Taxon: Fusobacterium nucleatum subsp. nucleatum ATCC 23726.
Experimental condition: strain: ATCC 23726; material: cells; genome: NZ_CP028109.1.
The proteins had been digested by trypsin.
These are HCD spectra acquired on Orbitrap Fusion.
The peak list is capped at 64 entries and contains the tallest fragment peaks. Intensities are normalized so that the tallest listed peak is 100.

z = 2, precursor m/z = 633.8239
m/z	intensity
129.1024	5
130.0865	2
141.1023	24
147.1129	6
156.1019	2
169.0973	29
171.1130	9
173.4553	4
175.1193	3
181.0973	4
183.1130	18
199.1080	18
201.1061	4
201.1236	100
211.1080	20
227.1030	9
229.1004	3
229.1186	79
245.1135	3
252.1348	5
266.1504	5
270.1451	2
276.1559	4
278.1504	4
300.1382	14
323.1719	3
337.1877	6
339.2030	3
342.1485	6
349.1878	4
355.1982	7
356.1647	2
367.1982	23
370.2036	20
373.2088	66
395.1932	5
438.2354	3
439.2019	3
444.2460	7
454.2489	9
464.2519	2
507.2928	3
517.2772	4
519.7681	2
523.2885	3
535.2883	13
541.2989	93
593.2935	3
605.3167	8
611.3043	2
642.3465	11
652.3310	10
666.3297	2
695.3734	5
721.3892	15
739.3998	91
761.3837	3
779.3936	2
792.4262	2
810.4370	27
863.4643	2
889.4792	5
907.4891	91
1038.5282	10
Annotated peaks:
mz,ion
129.1024,y1-H2O
130.0865,y1-NH3
141.1023,internal-PA-CO
147.1129,y1
169.0973,internal-PA
171.1130,internal-PT-CO
181.0973,internal-PT-H2O
199.1080,internal-PT
201.1061,internal-MP-CO
201.1236,a2
211.1080,b2-H2O
227.1030,internal-PE
229.1004,internal-MP
229.1186,b2
252.1348,internal-APT-H2O
266.1504,internal-PAP
270.1451,internal-APT
276.1559,y2
300.1382,internal-MPA
342.1485,b3-H2O
355.1982,y3-H2O
367.1982,internal-PAPT
370.2036,y7++
373.2088,y3
395.1932,internal-PAPE
439.2019,b4-H2O
444.2460,y4
454.2489,y9++
464.2519,internal-PAPTP
519.7681,y10++
523.2885,y5-H2O
535.2883,internal-PAPTPA
541.2989,y5
593.2935,internal-PTPAPE
642.3465,y6
721.3892,y7-H2O
739.3998,y7
792.4262,y8-H2O
810.4370,y8
889.4792,y9-H2O
907.4891,y9
1038.5282,y10
Best match: EVMPAPTPAPEK
Confidence: firm
PTMs: none; Calculated mass: 1265.6326 Da; Precursor error: +0.5 ppm; Explained intensity: 90%; Cleavages seen: 10 of 11; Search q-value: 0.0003; Protein's organism: Fusobacterium nucleatum; Neutral mass: 1265.633 Da